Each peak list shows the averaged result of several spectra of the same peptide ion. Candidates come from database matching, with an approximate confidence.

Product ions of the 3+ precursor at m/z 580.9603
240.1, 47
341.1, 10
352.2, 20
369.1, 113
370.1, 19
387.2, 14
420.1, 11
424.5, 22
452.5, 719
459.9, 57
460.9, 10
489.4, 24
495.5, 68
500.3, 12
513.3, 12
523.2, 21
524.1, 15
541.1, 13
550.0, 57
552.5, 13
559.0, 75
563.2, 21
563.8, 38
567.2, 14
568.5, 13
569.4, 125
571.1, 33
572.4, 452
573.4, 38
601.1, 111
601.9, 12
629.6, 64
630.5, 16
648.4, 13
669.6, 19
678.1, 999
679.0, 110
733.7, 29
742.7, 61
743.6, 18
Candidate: EQEPGPGQAPHIPAQGK
ID confidence: secure, 99%
Other candidates: nothing close
Intensity explained: 65%
Backbone bonds with an ion: 6 of 16
Peak annotations: 240.1 = b2-H2O+, 369.1 = b3-H2O+, 370.1 = b3-H2O+ 13C, 424.5 = y8++, 452.5 = y14+++, 459.9 = y9++, 495.5 = y15+++, 523.2 = b5-H2O+, 601.1 = y12++, 629.6 = y13++, 678.1 = y14++, 742.7 = y15++

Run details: Origin (species): Rattus norvegicus. Fragmentation mode: CID. Expect fragment mass errors of up to 0.5 m/z.